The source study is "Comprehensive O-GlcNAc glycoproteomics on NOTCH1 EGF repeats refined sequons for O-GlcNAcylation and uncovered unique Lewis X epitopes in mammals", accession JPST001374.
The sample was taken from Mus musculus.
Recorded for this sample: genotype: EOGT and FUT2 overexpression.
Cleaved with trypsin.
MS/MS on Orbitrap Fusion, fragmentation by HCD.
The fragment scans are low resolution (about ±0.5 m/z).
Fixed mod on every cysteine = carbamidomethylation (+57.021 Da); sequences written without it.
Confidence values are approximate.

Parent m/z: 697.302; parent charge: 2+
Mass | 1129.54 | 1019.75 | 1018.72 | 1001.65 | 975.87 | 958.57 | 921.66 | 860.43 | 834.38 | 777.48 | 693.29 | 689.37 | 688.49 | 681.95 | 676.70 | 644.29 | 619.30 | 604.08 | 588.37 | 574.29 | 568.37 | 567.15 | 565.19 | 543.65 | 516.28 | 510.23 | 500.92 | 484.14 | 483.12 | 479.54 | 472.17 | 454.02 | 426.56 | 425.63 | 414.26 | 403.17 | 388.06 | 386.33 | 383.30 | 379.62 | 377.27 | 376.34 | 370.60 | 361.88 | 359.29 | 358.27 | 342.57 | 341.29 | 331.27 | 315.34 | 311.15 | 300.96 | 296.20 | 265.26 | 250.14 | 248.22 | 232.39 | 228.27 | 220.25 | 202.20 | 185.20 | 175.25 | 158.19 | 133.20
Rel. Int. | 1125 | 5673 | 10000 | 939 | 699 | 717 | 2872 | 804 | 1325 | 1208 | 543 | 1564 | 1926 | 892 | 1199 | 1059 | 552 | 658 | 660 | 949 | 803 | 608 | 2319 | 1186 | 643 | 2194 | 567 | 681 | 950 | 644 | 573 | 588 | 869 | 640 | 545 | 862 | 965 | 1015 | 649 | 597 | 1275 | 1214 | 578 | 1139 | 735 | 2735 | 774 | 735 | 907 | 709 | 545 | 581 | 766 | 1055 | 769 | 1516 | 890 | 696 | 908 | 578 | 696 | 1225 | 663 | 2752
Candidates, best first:
1. CSQPSGTCLNGGR: near certain
Formula: C52H88N20O21S2; Calculated monoisotopic mass: 1392.5874 Da; Share of listed intensity explained: 55%; Bond coverage: 10 of 12; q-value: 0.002; Stretches of unproven order: C1-S2, N10-G11
Labelled peaks: y1 175.25; y2 232.39; y4 403.17; y5 516.28; y6 676.70; y7 777.48; y8 834.38; y9 921.66; y10 1018.72; y10^2+ 510.23; b2 248.22; b3 376.34; y1-NH3 158.19; y4-NH3 386.33; y10-NH3 1001.65; b3-H2O 358.27; b8-H2O 860.43; a1 133.20; a2 220.25; p-H2O^2+ 688.49; y10 isotope 1019.75